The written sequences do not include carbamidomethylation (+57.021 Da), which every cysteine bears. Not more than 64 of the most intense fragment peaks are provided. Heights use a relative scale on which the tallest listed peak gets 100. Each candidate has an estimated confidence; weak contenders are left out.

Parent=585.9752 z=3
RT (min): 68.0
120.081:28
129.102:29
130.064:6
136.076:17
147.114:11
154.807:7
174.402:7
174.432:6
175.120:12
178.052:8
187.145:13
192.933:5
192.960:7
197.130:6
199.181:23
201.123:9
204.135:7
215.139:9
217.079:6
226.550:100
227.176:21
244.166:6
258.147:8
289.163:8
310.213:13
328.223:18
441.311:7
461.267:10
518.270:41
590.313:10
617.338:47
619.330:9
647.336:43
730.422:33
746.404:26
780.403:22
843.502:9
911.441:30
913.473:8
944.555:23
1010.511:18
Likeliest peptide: KGFQFTAMVVGESGLGK, 99%
Molecular formula: C79H126N20O23S
Monoisotopic mass: 1754.9025 Da
Mass error: +0.7 ppm
Explained intensity: 32%
Bond coverage: 8 of 16
Protein: Septin-type G domain-containing protein (FOMPIDRAFT_1022136, S8FS06)
Protein positions: 66-82
Precursor neutral mass: 1754.904 Da
Order taken from the database: K1-A7, S13-L15
Ions assigned:
y7+ 647.336
b8+ 911.441
y1-H2O+ 129.102
imm. F 120.081
y8+ 746.404
b7+ 780.403
b9+ 1010.511
y1+ 147.114
y5+ 461.267
y6+ 590.313
y2+ 204.135
Probable second peptide in the scan: LLTLLVGATNR (2+, m/z 585.86): y1+ 175.120, b2+ 227.176, y2+ 289.163, b3+ 328.223, y5+ 518.270, y6+ 617.338, y7+ 730.422, y8+ 843.502, y9+ 944.555

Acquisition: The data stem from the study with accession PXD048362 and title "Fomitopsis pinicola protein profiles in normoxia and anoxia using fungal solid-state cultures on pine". The sample derives from Fomitopsis pinicola. Protease: trypsin. Tandem mass spectra were obtained on Orbitrap Exploris 480.